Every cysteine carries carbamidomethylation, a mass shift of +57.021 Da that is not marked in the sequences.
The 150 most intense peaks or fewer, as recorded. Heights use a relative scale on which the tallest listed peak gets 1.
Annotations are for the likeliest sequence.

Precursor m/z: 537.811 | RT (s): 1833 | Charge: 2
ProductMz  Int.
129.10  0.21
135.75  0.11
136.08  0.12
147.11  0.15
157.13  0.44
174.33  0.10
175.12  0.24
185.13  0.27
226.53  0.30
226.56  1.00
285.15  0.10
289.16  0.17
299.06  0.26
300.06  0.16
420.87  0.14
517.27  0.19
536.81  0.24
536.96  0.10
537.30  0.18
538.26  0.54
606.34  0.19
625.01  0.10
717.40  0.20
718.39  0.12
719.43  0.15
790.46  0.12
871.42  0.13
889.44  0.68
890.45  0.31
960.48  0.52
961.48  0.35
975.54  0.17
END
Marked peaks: y1 +K 147.11, y6 606.34, y7 +L 719.43, y8 +A 790.46, y10 +GQ 975.54, b3 +VGQ 285.15, a2 129.10
Leading candidate: VGQALSASLTK
Confidence: 0.99
Molecular formula: C46H83N13O16; Explained intensity: 13%; Bonds covered: 5 of 10; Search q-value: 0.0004; Protein: NADP-dependent oxidoreductase domain-containing protein (FOMPIDRAFT_82811, S8EP97); Order not shown by the fragments: G2-Q3, S6-T10

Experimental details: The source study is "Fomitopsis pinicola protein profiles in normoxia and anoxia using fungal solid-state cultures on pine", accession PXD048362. The specimen is from Fomitopsis pinicola. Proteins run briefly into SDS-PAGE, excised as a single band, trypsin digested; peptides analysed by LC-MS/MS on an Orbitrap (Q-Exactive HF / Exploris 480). The protein sample was treated with trypsin for digestion. Instrument used: Orbitrap Exploris 480.